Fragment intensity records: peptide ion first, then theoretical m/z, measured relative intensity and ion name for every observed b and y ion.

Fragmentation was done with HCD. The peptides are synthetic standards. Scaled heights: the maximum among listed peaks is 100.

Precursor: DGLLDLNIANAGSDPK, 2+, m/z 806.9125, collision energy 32
147.113 10 y1
173.056 7 b2
244.166 85 y2
286.140 100 b3
359.193 5 y3
399.224 15 b4
446.225 4 y4
503.246 19 y5
514.251 25 b5
574.283 16 y6
627.335 7 b6
688.326 23 y7
741.378 7 b7
759.363 58 y8
854.462 7 b8
872.447 22 y9
986.490 34 y10
1099.574 16 y11
1110.579 1 b11
1214.601 27 y12
1327.685 8 y13

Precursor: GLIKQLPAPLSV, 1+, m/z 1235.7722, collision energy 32
171.113 6 b2
205.118 4 y2
284.197 26 b3
318.202 3 y3
412.292 15 b4
415.255 95 y4
486.292 10 y5
540.350 91 b5
583.345 57 y6
653.434 100 b6
696.429 23 y7
750.487 11 b7
821.524 21 b8
952.583 10 y9
1031.661 8 b10
1065.667 3 y10
1118.693 3 b11

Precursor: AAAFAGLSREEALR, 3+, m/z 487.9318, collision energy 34
143.081 38 b2
175.119 15 y1
214.119 15 b3
359.240 6 y3
361.187 2 b4
387.217 1 y6 2+
430.733 4 y7 2+
487.275 3 y8 2+
488.283 6 y4
515.786 48 y9 2+
551.304 89 y10 2+
617.325 4 y5
624.838 71 y11 2+
660.357 100 y12 2+
695.875 19 y13 2+

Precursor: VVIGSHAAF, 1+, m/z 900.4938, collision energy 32
199.144 16 b2
445.219 59 y4
456.282 12 b5
532.251 16 y5
589.273 32 y6
593.341 55 b6
664.378 100 b7
702.357 41 y7
735.415 66 b8

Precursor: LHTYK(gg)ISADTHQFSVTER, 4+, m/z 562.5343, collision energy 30
175.119 5 y1
251.150 27 b2
352.198 8 b3
379.203 11 b5 2+
405.209 12 y3
433.722 1 y7 2+
435.745 4 b6 2+
479.261 3 b7 2+
497.579 1 y13 3+
502.251 13 y8 2+
503.920 2 b12 3+
504.278 6 y4
515.261 5 b4
552.775 17 y9 2+
572.293 1 b9 2+
578.292 1 y14 3+
591.310 17 y5
610.289 18 y10 2+
645.807 29 y11 2+
666.329 3 y16 3+
689.323 100 y12 2+
712.015 4 y17 3+
738.378 24 y6
745.865 27 y13 2+
757.399 12 b5
866.437 18 y7
866.934 2 y14 2+
870.483 2 b6
1003.496 6 y8

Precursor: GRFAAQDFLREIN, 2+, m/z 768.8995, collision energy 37
133.061 17 y1
214.130 32 b2
246.145 5 y2
361.198 6 b3
373.683 8 b7 2+
432.235 8 b4
447.217 6 b8 2+
503.272 10 b5
503.759 2 b9 2+
531.289 7 y4
581.809 40 b10 2+
646.331 49 b11 2+
702.873 17 b12 2+
740.389 2 y12 2+
746.358 100 b7
791.441 40 y6
893.426 25 b8
906.468 9 y7
1006.510 12 b9
1034.526 8 y8
1105.564 13 y9
1176.601 10 y10
1323.669 10 y11

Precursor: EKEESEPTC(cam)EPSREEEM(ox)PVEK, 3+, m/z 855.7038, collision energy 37
147.113 33 y1
258.145 100 b2
276.155 60 y2
375.224 8 y3
387.187 50 b3
415.182 10 b7 2+
472.277 83 y4
516.230 7 b4
603.262 10 b5
619.312 5 y5
673.816 8 y11 2+
732.305 8 b6
829.357 2 b7
868.877 5 y14 2+
877.397 8 y7
909.378 7 b15 2+
917.403 33 y15 2+
930.405 3 b8
973.900 8 b16 2+
1006.440 7 y8
1025.441 7 y17 2+
1047.417 3 b17 2+
1089.962 5 y18 2+
1145.478 3 b19 2+
1154.483 7 y19 2+
1346.626 7 y11

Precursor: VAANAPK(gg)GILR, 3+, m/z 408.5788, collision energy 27
171.113 31 b2
175.119 17 y1
242.150 5 b3
288.203 9 y2
350.727 4 y5 2+
356.193 3 b4
399.253 100 y6 2+
401.287 5 y3
427.230 7 b5
434.772 25 y7 2+
458.309 46 y4
491.793 10 y8 2+
527.312 8 y9 2+
562.830 14 y10 2+
700.446 20 y5
797.499 77 y6
868.536 20 y7
982.579 5 y8